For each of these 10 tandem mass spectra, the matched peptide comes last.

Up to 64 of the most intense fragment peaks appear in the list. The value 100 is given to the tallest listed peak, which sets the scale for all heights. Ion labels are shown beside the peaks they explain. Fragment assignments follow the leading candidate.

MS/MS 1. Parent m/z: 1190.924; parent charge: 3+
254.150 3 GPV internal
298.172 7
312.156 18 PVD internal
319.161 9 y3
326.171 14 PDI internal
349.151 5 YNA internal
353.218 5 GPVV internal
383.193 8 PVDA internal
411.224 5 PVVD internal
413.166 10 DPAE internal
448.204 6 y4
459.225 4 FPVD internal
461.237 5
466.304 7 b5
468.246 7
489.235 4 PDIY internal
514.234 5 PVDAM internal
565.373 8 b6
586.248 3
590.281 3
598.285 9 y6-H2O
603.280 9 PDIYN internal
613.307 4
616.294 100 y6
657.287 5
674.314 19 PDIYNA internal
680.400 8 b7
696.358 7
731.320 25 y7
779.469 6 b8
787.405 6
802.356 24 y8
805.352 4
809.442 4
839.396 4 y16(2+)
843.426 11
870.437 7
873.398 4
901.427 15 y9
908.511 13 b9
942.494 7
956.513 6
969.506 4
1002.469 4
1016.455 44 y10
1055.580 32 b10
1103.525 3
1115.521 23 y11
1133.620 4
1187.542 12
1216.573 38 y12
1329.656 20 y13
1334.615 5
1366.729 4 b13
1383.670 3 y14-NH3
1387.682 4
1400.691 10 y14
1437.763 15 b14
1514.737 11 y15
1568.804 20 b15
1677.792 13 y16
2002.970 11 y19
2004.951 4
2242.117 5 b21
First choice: VIGPVVDVEFPVDAMPDIYNALTVDVADPAEDGK (high)
Modifications: none | Matched intensity: 82%

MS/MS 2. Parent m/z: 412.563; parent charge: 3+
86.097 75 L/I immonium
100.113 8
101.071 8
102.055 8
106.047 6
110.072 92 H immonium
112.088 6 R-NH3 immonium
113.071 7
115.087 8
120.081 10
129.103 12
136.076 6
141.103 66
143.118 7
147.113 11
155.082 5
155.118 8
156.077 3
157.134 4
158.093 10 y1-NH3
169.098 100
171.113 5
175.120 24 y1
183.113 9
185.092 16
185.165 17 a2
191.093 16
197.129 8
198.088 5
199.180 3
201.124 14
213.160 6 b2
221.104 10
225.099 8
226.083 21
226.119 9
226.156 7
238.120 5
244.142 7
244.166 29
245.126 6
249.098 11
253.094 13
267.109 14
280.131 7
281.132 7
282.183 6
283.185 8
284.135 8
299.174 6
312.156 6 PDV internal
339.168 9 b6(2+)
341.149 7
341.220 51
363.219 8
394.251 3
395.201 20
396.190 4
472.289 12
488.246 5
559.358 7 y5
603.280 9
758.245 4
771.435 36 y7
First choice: VLDHPDVTAIR (fairly high)
Modifications: none | Matched intensity: 30%

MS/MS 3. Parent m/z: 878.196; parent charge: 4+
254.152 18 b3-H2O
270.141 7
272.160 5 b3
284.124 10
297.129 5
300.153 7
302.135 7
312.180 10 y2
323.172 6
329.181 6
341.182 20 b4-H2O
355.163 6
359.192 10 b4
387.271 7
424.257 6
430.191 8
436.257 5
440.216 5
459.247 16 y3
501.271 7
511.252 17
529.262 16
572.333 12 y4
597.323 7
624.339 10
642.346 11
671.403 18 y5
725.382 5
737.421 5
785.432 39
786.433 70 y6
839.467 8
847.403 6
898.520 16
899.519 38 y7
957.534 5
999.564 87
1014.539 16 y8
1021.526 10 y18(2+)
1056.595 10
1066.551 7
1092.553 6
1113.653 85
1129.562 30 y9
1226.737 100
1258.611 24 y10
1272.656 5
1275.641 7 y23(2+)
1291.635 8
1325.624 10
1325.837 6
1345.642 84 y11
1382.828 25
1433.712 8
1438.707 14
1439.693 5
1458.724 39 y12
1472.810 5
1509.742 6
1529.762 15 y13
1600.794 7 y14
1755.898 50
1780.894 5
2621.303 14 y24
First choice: ASLSLFGNVANSLGHNVDLAALSEDDLDVLFHR (high)
Modifications: none | Matched intensity: 40%

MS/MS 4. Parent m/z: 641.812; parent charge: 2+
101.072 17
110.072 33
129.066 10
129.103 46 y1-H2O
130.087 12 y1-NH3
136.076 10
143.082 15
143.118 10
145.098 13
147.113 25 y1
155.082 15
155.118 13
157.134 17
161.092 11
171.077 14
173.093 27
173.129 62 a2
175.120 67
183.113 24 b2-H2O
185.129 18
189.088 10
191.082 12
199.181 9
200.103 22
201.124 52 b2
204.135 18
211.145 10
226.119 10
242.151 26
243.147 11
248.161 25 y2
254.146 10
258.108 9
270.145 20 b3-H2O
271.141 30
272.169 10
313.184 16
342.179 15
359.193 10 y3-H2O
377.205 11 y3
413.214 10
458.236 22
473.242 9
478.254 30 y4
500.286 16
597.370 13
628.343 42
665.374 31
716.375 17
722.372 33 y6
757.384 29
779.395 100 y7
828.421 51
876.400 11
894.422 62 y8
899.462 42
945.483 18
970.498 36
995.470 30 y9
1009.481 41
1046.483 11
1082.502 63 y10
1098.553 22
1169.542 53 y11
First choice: LSSTDGPFTETK (high)
Modifications: none | Matched intensity: 41%

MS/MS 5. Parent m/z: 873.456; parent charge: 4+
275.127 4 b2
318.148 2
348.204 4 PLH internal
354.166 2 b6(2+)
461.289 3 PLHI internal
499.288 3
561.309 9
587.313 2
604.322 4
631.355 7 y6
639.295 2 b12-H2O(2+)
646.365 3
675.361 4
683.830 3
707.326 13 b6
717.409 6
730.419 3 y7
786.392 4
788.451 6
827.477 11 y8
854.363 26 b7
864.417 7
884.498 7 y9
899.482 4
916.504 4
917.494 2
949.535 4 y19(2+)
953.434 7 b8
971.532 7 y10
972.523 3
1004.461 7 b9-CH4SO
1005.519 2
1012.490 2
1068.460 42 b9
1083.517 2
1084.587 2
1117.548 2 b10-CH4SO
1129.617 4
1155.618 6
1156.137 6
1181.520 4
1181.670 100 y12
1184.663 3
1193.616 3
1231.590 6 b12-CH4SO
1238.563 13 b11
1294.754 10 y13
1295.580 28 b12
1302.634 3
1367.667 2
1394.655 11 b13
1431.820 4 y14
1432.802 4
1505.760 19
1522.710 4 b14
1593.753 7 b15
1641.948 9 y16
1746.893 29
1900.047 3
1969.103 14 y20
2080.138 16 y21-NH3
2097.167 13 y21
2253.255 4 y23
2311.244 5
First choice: HHDLGFM[Oxidation]VDLGGVQAAANPLHIPLSGPVANAVTR (high)
Modifications: oxidation on M7 | Matched intensity: 70%

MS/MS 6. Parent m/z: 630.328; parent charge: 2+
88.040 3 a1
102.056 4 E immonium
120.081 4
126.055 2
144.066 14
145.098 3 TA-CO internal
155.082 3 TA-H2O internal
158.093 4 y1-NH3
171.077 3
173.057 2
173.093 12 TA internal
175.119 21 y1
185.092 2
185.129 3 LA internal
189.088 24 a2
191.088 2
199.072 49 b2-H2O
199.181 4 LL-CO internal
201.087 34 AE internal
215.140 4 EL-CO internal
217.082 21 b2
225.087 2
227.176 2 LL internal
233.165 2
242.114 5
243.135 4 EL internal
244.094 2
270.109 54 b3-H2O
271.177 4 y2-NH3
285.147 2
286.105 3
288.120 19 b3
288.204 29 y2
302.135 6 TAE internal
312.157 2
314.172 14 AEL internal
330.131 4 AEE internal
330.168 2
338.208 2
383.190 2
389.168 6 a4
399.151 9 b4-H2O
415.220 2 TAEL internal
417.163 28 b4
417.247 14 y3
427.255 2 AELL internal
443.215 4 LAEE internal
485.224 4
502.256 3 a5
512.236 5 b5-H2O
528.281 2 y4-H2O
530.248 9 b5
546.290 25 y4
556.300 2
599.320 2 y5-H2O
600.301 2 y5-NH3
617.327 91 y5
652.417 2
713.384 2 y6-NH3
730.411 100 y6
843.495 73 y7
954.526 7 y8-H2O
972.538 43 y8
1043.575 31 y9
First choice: DTAELLAEELR (high)
Modifications: none | Matched intensity: 93%

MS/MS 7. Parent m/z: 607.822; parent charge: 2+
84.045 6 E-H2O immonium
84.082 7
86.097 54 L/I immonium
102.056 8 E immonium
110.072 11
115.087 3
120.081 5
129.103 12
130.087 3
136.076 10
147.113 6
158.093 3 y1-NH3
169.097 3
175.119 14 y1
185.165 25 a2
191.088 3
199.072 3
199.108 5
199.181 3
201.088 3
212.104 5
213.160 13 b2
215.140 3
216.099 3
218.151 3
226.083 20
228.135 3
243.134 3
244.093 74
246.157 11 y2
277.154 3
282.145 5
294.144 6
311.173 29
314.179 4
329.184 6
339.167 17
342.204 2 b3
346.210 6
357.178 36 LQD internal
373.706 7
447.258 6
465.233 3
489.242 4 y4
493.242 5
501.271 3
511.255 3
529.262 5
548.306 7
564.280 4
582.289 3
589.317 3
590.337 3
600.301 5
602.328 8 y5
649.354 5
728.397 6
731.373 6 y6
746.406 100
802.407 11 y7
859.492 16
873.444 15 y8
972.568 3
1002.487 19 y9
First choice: VLEAAELQDAR (high)
Modifications: none | Matched intensity: 34%

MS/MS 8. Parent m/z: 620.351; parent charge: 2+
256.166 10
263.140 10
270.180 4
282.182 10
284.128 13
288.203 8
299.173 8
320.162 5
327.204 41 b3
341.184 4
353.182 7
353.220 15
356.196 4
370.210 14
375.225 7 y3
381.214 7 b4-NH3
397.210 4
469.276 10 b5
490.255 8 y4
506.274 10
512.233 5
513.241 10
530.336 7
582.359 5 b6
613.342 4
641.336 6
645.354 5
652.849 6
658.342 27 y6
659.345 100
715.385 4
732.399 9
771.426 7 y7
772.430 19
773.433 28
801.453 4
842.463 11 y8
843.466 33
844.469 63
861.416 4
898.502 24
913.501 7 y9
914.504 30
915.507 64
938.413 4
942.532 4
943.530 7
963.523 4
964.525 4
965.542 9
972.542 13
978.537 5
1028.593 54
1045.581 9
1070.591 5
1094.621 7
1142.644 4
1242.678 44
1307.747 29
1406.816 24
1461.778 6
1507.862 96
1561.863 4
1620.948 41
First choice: VNLAALPADIDK (fairly high)
Modifications: none | Matched intensity: 12%

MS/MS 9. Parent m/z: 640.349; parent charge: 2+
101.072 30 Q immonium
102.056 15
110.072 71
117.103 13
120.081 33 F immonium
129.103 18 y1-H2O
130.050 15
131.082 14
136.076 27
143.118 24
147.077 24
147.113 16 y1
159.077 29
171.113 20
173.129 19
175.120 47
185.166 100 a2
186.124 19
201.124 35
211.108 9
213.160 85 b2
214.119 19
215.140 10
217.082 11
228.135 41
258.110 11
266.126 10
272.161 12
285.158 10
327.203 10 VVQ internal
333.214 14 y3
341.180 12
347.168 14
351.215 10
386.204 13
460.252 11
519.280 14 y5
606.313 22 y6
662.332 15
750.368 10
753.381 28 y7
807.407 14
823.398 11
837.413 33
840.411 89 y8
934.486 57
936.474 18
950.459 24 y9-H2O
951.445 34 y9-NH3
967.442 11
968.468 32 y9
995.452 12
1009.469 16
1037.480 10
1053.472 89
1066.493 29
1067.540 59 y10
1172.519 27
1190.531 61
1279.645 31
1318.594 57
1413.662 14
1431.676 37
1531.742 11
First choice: LVVQSFSADSVK (high)
Modifications: none | Matched intensity: 35%

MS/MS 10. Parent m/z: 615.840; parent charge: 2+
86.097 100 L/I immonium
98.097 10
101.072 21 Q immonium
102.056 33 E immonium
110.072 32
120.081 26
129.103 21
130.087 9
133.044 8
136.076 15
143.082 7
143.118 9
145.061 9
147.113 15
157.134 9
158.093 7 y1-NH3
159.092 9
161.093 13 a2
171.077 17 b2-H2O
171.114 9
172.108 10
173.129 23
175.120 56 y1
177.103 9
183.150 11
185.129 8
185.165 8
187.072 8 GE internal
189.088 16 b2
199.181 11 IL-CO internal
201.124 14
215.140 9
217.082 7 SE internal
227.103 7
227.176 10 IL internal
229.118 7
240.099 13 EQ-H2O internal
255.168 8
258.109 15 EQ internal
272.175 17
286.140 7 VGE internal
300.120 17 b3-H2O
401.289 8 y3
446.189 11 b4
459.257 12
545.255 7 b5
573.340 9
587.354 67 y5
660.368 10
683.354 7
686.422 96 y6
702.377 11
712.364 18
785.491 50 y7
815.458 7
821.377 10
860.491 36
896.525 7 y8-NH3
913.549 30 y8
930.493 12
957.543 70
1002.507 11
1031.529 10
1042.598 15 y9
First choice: TSEQVVGEILR (high)
Modifications: none | Matched intensity: 54%

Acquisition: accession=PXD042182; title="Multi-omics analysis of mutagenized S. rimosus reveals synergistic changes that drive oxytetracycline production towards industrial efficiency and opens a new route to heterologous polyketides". The origin of the sample is Streptomyces rimosus subsp. rimosus. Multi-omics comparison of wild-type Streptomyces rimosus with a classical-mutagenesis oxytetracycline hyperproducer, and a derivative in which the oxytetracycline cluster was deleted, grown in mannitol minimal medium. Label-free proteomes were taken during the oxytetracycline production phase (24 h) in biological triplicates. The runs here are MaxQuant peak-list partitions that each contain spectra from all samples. Digested with trypsin. Instrument | Q Exactive HF. Where isotope peaks gave a fragment's charge, it was converted to its singly charged m/z.